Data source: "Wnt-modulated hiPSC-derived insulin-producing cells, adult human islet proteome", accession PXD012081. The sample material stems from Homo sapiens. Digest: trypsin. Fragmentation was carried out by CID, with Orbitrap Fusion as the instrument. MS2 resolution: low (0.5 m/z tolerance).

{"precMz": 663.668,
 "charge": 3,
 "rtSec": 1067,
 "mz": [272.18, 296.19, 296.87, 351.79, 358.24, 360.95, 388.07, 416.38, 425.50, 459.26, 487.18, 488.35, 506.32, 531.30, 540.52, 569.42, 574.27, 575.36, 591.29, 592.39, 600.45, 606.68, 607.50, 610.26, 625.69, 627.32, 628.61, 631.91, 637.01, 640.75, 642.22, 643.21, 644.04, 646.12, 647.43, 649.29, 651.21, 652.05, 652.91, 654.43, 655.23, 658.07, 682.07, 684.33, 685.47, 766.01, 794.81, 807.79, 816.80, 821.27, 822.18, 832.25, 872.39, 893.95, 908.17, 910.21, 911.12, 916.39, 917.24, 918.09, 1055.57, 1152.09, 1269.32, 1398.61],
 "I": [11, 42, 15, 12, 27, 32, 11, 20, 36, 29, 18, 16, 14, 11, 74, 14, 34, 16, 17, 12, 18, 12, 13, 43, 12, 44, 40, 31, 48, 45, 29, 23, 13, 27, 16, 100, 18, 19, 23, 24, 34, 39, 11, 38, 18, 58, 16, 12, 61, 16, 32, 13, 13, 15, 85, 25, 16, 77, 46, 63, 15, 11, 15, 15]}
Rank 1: [TMT6plex]-QTPAGPETEEEPYRR (0.99)
Mods: a TMT 6/10/11-plex tag on the N-terminus
Formula: C82[13C]4H134N23[15N]O30
Intensity explained: 36%
Bond coverage: 9 of 14
Protein match: Metaxin-1 (MTX1, Q13505)
Taxon: Homo sapiens
Precursor neutral mass: 1987.982 Da
Residues whose order the peaks leave open: P3-A4, P6-E7, P12-R14
Annotation: y4^2 = 296.19; b1 = 358.24; y5^2 or y8^3 = 360.95; y6^2 = 425.50; b2 = 459.26; b8^2 = 506.32; y8-H2O^2 = 531.30; y8^2 = 540.52; y4 = 591.29; b4-NH3 = 610.26; b4 = 627.32; y11^2 = 682.07; b5 = 684.33; b5 13C = 685.47; y13^2 = 766.01; y14^2 = 816.80; b14^2 = 908.17; b11 = 1398.61